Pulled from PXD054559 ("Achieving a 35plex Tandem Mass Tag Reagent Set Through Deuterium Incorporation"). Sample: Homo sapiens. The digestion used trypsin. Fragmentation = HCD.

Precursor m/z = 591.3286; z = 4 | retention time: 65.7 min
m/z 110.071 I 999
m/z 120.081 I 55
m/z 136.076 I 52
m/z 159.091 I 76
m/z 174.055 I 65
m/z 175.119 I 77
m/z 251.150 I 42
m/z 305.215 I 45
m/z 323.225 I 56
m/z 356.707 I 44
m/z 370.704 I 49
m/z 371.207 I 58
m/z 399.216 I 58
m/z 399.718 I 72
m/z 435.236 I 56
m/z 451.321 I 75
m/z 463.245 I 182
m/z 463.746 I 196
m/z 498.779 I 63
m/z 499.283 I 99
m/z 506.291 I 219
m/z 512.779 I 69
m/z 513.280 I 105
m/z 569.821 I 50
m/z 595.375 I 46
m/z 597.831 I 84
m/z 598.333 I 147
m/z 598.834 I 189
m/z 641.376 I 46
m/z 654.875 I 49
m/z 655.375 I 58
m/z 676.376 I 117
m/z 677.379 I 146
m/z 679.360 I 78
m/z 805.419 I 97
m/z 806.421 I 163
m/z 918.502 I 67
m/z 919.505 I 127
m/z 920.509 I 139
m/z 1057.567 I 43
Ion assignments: 110.071 is H immonium | 120.081 is F immonium | 175.119 is y1 | 251.150 is int LH | 305.215 is whole tag | 370.704 is b5^2 | 399.216 is b6^2 | 463.245 is b8^2 | 463.746 is b8^2 M+1 | 506.291 is b3 | 512.779 is b9^2 | 597.831 is b11^2 | 676.376 is y6 | 805.419 is y7 | 918.502 is y8
Plausible peptides:
#1 (+304.21)-SGGPHGAGVLGLHLEGPFISR: 0.99
Mods: a TMTpro tag on the N-terminus; Monoisotopic mass: 2361.2878 Da; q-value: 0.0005; Source protein: N-acetylglucosamine-6-phosphate deacetylase (AMDHD2, Q9Y303); Position in protein: 129-149; Protein's organism: Homo sapiens; Neutral mass: 2361.285 Da